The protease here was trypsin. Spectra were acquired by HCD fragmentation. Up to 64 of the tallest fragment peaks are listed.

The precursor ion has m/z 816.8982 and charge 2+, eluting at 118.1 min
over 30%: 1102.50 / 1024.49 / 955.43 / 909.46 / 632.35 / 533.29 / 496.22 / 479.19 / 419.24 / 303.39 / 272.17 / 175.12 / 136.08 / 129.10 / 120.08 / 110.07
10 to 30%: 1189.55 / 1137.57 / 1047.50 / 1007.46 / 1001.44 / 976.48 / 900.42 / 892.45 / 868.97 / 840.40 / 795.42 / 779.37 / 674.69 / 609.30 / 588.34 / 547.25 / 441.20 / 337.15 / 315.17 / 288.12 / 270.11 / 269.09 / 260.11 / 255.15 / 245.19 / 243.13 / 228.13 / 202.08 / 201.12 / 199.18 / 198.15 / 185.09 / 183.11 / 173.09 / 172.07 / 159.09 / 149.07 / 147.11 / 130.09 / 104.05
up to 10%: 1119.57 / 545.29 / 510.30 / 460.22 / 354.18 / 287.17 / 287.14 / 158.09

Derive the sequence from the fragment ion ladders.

The uncharged mass of the precursor at m/z 816.8982 (2+) is 1631.782 Da.

We read the y series from the C-terminus, starting from water plus a proton (19.018):
y1 175.12: +156.10 = R
y2 272.17: +97.05 = P
y3 419.24: +147.07 = F
y4 533.29: +114.05 = N
y5 632.35: +99.06 = V
y6 795.42: +163.07 = Y
y7 909.46: +114.04 = N
y8 1024.49: +115.03 = D
y9 1137.57: +113.08 = L/I
From the last y ion to the whole peptide (MH+): 495.22 = an open gap

b ladder from the N-terminus, baseline proton = 1.007:
b? 496.22: +495.21 = an open gap
b? 609.30: +113.08 = L/I
b? 1001.44: +392.14 = an open gap

That gives [495.21 Da]LDNYVNFPR; these steps do not settle the rest. Any L could be I.

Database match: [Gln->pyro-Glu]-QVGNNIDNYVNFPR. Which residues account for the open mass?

495.21 = [Gln->pyro-Glu]-QVGNN (calculated 495.208)
Calculated mass 1631.769 Da; observed 1631.782 Da.

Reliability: 0.99
Annotation: 120.08: F immonium, 136.08: Y immonium, 158.09: y1-NH3, 172.07: int(GN), 175.12: y1, 183.11: a2, 228.13: int(NI), 255.15: y2-NH3, 272.17: y2, 419.24: y3, 479.19: b5-NH3, 496.22: b5, 533.29: y4, 609.30: b6, 632.35: y5, 795.42: y6, 909.46: y7, 1001.44: b9, 1007.46: y8-NH3, 1024.49: y8, 1137.57: y9